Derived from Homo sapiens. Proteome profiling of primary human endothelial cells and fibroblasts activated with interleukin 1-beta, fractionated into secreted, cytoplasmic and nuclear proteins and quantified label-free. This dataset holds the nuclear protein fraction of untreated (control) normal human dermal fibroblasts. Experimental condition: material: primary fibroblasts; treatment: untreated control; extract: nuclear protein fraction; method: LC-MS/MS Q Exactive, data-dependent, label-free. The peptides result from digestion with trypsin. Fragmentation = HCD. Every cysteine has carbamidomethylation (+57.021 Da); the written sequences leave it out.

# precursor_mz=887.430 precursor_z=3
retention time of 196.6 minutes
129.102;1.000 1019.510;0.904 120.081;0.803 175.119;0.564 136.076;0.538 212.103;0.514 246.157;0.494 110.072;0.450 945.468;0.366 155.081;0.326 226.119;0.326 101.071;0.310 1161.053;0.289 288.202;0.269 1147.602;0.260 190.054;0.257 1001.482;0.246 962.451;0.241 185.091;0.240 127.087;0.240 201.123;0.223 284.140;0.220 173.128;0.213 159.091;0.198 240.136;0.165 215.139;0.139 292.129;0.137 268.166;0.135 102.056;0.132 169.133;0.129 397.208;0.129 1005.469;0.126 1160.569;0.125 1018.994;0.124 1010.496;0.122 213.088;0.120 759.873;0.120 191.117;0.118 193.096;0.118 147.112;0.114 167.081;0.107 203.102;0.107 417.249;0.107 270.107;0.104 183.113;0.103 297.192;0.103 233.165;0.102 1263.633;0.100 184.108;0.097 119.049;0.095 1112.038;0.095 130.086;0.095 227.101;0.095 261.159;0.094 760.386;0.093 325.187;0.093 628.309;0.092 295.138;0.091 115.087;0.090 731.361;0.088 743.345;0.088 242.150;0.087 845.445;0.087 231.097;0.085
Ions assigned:
- a2+, 101.071
- imm E, 102.056
- imm F, 120.081
- imm W, 159.091
- y1+, 175.119
- b3+, 226.119
- y2+, 288.202
- y3+, 417.249
- y13++, 759.873
- b17++, 962.451
- y17-NH3++, 1010.496
- y17++, 1018.994
- y18++, 1112.038
- y19++, 1160.569
Proposed peptide: GAPNPWLFEEPEETRGLGFDEIR with an M+1 precursor [75%]; or GAPN[Deamidated]PWLFEEPEETRGLGFDEIR [15%]
Protein match: Syntaxin-8 (STX8, Q9UNK0); Location: 119-141; Organism: Homo sapiens